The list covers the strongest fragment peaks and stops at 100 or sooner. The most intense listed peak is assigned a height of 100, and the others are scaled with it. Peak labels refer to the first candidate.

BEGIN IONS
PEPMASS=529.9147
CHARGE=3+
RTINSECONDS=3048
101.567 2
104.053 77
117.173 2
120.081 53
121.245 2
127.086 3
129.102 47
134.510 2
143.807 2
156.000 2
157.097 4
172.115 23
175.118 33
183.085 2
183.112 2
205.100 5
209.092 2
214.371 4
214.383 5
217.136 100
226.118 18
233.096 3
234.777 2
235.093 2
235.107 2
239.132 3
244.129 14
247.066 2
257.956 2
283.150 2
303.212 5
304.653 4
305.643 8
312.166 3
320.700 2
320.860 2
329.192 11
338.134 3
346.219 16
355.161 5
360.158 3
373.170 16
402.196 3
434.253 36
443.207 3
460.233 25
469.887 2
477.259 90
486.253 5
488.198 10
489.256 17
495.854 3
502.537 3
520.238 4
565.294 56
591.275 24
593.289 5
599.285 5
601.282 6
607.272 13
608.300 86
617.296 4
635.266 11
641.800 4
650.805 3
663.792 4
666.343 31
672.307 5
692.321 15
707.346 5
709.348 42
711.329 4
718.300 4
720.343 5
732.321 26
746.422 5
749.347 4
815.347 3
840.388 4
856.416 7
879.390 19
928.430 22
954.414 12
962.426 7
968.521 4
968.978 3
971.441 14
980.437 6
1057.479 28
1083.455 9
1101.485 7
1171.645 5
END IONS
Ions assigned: 104.05 -> imm. M | 120.08 -> imm. F | 175.12 -> y1 | 205.10 -> int TM-CO | 217.14 -> a2 | 233.10 -> int TM | 239.13 -> y3++ | 244.13 -> int DK | 304.65 -> y4++ | 329.19 -> y2-NH3 | 346.22 -> y2 | 355.16 -> int DKE-H2O | 360.16 -> b3 | 373.17 -> int DKE | 460.23 -> y3-NH3 | 477.26 -> y3 | 486.25 -> int LDKE | 488.20 -> int DKED | 520.24 -> int KEDF | 591.28 -> y4-NH3 | 599.29 -> b5-H2O | 608.30 -> y4 | 617.30 -> b5 | 663.79 -> y10-NH3++ | 672.31 -> y10++ | 692.32 -> y5-NH3 | 709.35 -> y5 | 732.32 -> b6 | 856.42 -> y6 | 879.39 -> b7 | 954.41 -> y7-NH3 | 962.43 -> b8-H2O | 971.44 -> y7 | 980.44 -> b8 | 1083.46 -> y8-NH3
Rank 1: MLDKEDFTMMK[+43.0058]R (fairly confident)
PTMs: carbamylation on K11
Backbone bonds with an ion: 9 of 11
Residues the ladder does not order: M1-L2, K4-E5

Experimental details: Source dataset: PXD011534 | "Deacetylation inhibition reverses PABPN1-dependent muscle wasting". Origin (species): Mus musculus. Sample details: genotype: PABPN1 knockdown (shRNA); extract: acetyl-lysine peptide enrichment. Digested with trypsin. Spectra were acquired on Q Exactive.